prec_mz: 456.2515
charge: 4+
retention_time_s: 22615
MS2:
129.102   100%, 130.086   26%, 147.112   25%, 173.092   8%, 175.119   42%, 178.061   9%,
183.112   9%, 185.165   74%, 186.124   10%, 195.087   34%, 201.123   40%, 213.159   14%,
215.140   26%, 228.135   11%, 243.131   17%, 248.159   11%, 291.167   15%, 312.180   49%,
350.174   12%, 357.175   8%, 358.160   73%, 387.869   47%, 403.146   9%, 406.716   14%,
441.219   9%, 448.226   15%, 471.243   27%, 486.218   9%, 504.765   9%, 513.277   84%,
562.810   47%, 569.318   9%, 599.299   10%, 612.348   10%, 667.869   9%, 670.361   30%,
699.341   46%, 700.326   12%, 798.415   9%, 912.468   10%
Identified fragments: 175.119 y1 | 312.180 y2 | 441.219 y3 | 569.318 y4 | 670.361 y5 | 798.415 y6 | 912.468 y7 | 513.277 y8++ | 562.810 y9++ | 612.348 y10++ | 243.131 b2 | 358.160 b3 | 471.243 b4 | 599.299 b5 | 448.226 y7-NH3++ | 504.765 y8-NH3++ | 667.869 y11-NH3++ | 215.140 a2 | 185.165 int VL-CO | 213.159 int VL | 228.135 int QV | 357.175 int DLQ | 486.218 int EDLQ
Peptide matches:
1) IEDLQVVLNQTKEHR	0.99
Chemical formula: C78H132N24O26 | Calculated mass: 1820.9745 Da | Matched intensity: 59% | Cleavages seen: 13 of 14 | Protein match: V-type proton ATPase subunit a (TRIADDRAFT_63669, B3RPL7) | Protein positions: 271-285 | Residues the ladder does not order: I1-E2

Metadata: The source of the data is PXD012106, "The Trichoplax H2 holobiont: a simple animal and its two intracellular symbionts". The sample analysed here came from Trichoplax sp. H2. The sample: material: whole animals. Digestion was done with trypsin. Fragmentation was carried out by HCD, with Q Exactive as the instrument.